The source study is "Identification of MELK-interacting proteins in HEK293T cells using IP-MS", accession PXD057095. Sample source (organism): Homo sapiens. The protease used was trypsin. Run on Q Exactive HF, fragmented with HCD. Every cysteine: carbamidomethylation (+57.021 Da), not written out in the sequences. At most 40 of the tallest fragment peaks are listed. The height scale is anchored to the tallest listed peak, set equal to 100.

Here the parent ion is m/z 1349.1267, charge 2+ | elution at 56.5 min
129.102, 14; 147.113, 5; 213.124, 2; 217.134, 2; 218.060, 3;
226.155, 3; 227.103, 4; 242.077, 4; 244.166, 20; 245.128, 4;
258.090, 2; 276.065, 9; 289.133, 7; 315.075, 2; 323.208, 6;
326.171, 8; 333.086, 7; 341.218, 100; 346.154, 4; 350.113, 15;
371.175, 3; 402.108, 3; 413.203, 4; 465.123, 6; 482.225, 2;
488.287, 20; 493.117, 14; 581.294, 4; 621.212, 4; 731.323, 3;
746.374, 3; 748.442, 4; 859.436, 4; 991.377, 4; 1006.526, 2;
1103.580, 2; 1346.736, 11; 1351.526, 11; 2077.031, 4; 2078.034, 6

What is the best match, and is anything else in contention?
DCGCKPCICTVPEVSSVFIFPPK, 99%

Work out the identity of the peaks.
147.11 [y1], 244.17 [y2], 341.22 [y3], 488.29 [y4], 748.44 [y6], 1346.74 [y12], 276.07 [b2], 333.09 [b3], 493.12 [b4], 621.21 [b5], 991.38 [b8], 1351.53 [b11], 129.10 [y1-H2O], 226.16 [y2-H2O], 323.21 [y3-H2O], 315.08 [b3-H2O], 465.12 [a4], 217.13 [internal FP-CO], 218.06 [internal CG], 227.10 [internal PE], 245.13 [internal FP], 258.09 [internal PC], 289.13 [internal CK], 326.17 [internal VPE], 346.15 [internal GCK], 371.18 [internal PCI], 413.20 [internal PEVS], 731.32 [internal PCICTV]

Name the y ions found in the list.
y1, y2, y3, y4, y6 and y12.

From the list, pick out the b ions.
b2, b3, b4, b5, b8 and b11.

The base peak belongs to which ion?
The signal at m/z 341.218 corresponds to y3, namely the last 3 residues (PPK), charge 1+.